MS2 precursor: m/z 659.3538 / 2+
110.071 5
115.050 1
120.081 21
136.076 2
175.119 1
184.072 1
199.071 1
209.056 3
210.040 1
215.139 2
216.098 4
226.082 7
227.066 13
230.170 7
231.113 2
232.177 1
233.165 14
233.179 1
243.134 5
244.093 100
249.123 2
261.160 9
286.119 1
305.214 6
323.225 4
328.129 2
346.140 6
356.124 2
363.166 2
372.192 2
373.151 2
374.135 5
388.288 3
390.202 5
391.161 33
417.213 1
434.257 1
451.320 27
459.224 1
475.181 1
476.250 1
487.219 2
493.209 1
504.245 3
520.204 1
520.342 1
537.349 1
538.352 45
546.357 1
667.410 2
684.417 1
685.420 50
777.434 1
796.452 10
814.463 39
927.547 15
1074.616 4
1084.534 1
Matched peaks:
* 451.320 = y1 +K[+304.2071]
* 538.352 = y2 +S
* 685.420 = y3 +F
* 814.463 = y4 +E
* 927.547 = y5 +L
* 1074.616 = y6 +F
* 244.093 = b2 +DQ
* 391.161 = b3 +F
* 504.245 = b4 +L
* 520.342 = y2-H2O
* 667.410 = y3-H2O
* 796.452 = y4-H2O
* 226.082 = b2-H2O
* 227.066 = b2-NH3
* 373.151 = b3-H2O
* 374.135 = b3-NH3
* 487.219 = b4-NH3
* 216.098 = a2
* 363.166 = a3
* 476.250 = a4
* 215.139 = int(LE-CO)
* 233.165 = int(FL-CO)
* 243.134 = int(LE)
* 261.160 = int(FL)
* 372.192 = int(FLE-H2O)
* 390.202 = int(FLE)
* 120.081 = F immonium
* 305.214 = intact tag
Proposed sequence: DQFLEFSK[+304.2071] - 99%
Calculated mass: 1316.6937 Da
Precursor mass error: -0.5 ppm
Share of listed intensity explained: 88%
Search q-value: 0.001
Residues whose order the peaks leave open: D1-Q2

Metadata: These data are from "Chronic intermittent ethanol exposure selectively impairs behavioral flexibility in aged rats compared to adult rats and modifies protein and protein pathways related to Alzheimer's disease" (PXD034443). The material is from Rattus norvegicus. Conditions of this sample: material: hippocampus; time: young adult (8 weeks old at start); tmt mix: ethanol gavage and water gavage rats; fraction: 18. Digestion of the proteins employed trypsin. Instrument | Q Exactive HF.